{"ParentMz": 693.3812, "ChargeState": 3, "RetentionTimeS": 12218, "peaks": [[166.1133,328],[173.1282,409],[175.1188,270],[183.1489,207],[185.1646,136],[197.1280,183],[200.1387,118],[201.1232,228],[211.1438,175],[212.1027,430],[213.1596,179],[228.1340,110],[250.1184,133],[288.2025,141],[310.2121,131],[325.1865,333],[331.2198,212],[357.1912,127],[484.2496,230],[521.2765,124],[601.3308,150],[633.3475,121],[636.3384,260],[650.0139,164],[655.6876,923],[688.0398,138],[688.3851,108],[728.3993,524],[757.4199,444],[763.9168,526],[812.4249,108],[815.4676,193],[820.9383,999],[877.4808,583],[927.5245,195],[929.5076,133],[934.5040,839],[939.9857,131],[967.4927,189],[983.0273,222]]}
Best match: LPNLNAALGVAQLEDLDRR
Chance of being right: 0.99
Mods: none; Chemical formula: C89H152N28O29; Monoisotopic mass: 2077.1280 Da; Share of listed intensity explained: 64%; Backbone bonds with an ion: 9 of 18; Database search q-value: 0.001; Observed mass: 2077.122 Da
Labelled peaks:
- y1, 175.1188
- y2, 331.2198
- y2 2+, 166.1133
- y11 2+, 636.3384
- y13 2+, 728.3993
- y14 2+, 763.9168
- y15 2+, 820.9383
- y16 2+, 877.4808
- y17 2+, 934.5040
- y18 2+, 983.0273
- y18 3+, 655.6876
- b2, 211.1438
- b3, 325.1865
- y15-NH3 2+, 812.4249
- a2, 183.1489
- internal NL-CO, 200.1387
- internal PN, 212.1027
- internal NL, 228.1340

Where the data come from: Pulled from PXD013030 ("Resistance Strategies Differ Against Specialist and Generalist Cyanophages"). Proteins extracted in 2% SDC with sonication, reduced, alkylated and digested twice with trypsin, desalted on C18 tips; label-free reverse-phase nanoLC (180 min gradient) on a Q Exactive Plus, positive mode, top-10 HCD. Digested with trypsin. Fragmentation by HCD.